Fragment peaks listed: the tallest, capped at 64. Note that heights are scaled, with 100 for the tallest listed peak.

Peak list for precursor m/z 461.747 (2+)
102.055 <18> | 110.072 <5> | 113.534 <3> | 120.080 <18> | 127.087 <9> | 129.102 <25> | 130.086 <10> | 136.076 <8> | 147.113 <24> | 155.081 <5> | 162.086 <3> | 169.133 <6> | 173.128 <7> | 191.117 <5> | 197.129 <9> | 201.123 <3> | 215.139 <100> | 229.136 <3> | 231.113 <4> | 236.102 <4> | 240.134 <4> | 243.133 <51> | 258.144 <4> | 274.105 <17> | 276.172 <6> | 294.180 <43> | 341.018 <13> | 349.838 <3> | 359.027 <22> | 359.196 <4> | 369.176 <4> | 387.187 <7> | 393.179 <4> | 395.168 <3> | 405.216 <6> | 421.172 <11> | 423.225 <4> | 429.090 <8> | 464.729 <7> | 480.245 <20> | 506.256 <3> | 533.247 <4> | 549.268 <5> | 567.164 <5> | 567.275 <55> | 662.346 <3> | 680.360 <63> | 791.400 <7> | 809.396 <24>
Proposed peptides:
  LEISGEFK (99%)
Calculated mass: 921.4807 Da
Explained intensity: 78%
Backbone bonds with an ion: 7 of 7
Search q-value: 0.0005
Order not shown by the fragments: none
Peak identities: immonium E at 102.055; immonium F at 120.080; y1-H2O at 129.102; y1-NH3 at 130.086; y1 at 147.113; internal IS-CO at 173.128; internal IS at 201.123; a2 at 215.139; internal ISG-H2O at 240.134; b2 at 243.133; internal ISG at 258.144; internal SGE at 274.105; y2-H2O at 276.172; y2 at 294.180; internal EISG at 387.187; y3-H2O at 405.216; internal SGEF at 421.172; y3 at 423.225; y4 at 480.245; y5-H2O at 549.268; y5 at 567.275; y6-H2O at 662.346; y6 at 680.360; y7 at 809.396

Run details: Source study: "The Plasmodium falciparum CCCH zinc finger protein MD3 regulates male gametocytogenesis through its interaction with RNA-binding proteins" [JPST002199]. Conditions of this sample: organism: Plasmodium falciparum. Protein cleavage by trypsin. The fragmentation method was HCD.